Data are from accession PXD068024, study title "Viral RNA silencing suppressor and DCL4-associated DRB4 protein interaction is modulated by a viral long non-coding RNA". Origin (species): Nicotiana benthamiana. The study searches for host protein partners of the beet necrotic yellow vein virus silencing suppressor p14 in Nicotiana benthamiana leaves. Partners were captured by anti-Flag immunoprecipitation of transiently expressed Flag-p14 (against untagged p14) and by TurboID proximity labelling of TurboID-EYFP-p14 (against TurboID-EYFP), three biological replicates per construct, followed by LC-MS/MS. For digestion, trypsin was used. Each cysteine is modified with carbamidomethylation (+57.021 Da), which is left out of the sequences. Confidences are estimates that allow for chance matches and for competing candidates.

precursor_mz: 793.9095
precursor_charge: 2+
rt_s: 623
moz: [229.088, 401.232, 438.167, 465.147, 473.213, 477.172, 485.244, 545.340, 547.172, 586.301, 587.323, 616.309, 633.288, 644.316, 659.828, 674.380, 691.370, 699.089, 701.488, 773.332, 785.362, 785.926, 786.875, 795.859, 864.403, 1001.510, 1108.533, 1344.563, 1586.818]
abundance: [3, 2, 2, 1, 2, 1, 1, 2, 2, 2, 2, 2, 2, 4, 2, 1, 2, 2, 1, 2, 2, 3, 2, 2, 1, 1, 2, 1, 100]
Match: GSRGDLTPEELKER (very likely)
PTMs: none
Chemical formula: C65H111N21O25
Bonds covered: 4 of 13
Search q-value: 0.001
Measured neutral mass: 1585.804 Da
Order not fixed by the main ion series: G1-D5, T7-E9, L11-R14
Assigned peaks:
- 473.213: b5
- 545.340: y4
- 586.301: b6
- 674.380: y5
- 1001.510: y8
- 1586.818: parent